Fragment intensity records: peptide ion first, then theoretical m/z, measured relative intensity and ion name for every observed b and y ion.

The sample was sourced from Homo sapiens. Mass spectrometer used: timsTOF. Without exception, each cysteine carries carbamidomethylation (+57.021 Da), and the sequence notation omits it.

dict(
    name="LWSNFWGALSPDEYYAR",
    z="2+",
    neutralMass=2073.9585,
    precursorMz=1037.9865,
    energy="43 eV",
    peaks=[
    (246.156, 35, "y2"),
    (300.171, 38, "b2"),
    (409.219, 43, "y3"),
    (501.246, 41, "b4"),
    (572.283, 24, "y4"),
    (648.314, 62, "b5"),
    (701.325, 16, "y5"),
    (816.352, 23, "y6"),
    (834.393, 29, "b6"),
    (891.415, 59, "b7"),
    (913.405, 100, "y7"),
    (962.452, 44, "b8"),
    (1000.437, 74, "y8"),
    (1075.536, 41, "b9"),
    (1113.521, 44, "y9"),
    (1162.568, 20, "b10"),
    (1184.558, 26, "y10"),
    (1241.580, 20, "y11"),
    (1427.659, 18, "y12"),
    (1503.690, 31, "b13"),
    (1574.727, 12, "y13")
]
)

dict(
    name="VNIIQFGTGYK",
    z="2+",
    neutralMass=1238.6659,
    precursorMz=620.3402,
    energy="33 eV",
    peaks=[
    (214.119, 36, "b2"),
    (327.203, 42, "b3"),
    (367.198, 32, "y3"),
    (440.287, 46, "b4"),
    (525.267, 49, "y5"),
    (672.335, 71, "y6"),
    (800.394, 32, "y7"),
    (873.483, 29, "b8"),
    (913.478, 100, "y8"),
    (1026.562, 31, "y9"),
    (1140.605, 15, "y10")
]
)

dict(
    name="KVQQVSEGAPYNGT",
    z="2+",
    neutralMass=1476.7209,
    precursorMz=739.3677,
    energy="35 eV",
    peaks=[
    (356.229, 58, "b3"),
    (551.246, 100, "y5"),
    (583.356, 76, "b5"),
    (622.283, 61, "y6"),
    (799.431, 64, "b7"),
    (808.347, 65, "y8"),
    (927.489, 54, "b9"),
    (1187.605, 36, "b11"),
    (1250.565, 39, "y12")
]
)

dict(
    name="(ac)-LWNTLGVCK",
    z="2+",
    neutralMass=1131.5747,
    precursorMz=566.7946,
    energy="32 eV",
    peaks=[
    (307.143, 25, "y2"),
    (342.181, 33, "b2"),
    (456.224, 46, "b3"),
    (463.233, 30, "y4"),
    (557.272, 37, "b4"),
    (576.317, 18, "y5"),
    (677.365, 36, "y6"),
    (791.408, 76, "y7"),
    (977.487, 100, "y8")
]
)

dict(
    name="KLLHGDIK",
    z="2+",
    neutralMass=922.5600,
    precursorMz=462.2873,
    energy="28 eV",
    peaks=[
    (242.186, 2, "b2"),
    (355.270, 11, "b3"),
    (432.245, 4, "y4"),
    (569.304, 44, "y5"),
    (664.378, 2, "b6"),
    (682.388, 100, "y6"),
    (777.462, 2, "b7"),
    (795.472, 31, "y7")
]
)

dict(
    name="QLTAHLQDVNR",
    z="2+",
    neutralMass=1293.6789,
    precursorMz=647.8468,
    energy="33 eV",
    peaks=[
    (343.198, 30, "b3"),
    (388.230, 58, "y3"),
    (503.257, 66, "y4"),
    (551.294, 56, "b5"),
    (631.316, 100, "y5"),
    (664.378, 32, "b6"),
    (744.400, 85, "y6"),
    (792.436, 38, "b7"),
    (881.459, 41, "y7"),
    (907.463, 18, "b8"),
    (952.496, 58, "y8"),
    (1053.544, 70, "y9")
]
)

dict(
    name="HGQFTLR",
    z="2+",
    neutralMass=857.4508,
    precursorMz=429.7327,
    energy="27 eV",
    peaks=[
    (323.146, 20, "b3"),
    (389.251, 23, "y3"),
    (470.215, 23, "b4"),
    (536.319, 16, "y4"),
    (571.262, 22, "b5"),
    (664.378, 91, "y5"),
    (684.346, 18, "b6"),
    (721.399, 100, "y6")
]
)

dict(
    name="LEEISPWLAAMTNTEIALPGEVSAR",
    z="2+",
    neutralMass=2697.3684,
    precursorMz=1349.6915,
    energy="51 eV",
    peaks=[
    (485.261, 92, "b4"),
    (715.373, 90, "y7"),
    (828.457, 63, "y8"),
    (855.425, 75, "b7"),
    (899.495, 78, "y9"),
    (968.509, 93, "b8"),
    (1039.546, 88, "b9"),
    (1242.669, 100, "y12")
]
)

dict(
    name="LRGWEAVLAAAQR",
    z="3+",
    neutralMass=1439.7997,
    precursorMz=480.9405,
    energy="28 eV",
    peaks=[
    (303.178, 62, "y2"),
    (357.190, 56, "b6++"),
    (374.215, 67, "y3"),
    (445.252, 43, "y4"),
    (513.293, 62, "b4"),
    (516.289, 100, "y5"),
    (629.373, 40, "y6"),
    (642.336, 48, "b5"),
    (713.373, 83, "b6"),
    (728.441, 38, "y7"),
    (799.478, 88, "y8"),
    (812.441, 66, "b7"),
    (925.525, 41, "b8"),
    (996.562, 19, "b9")
]
)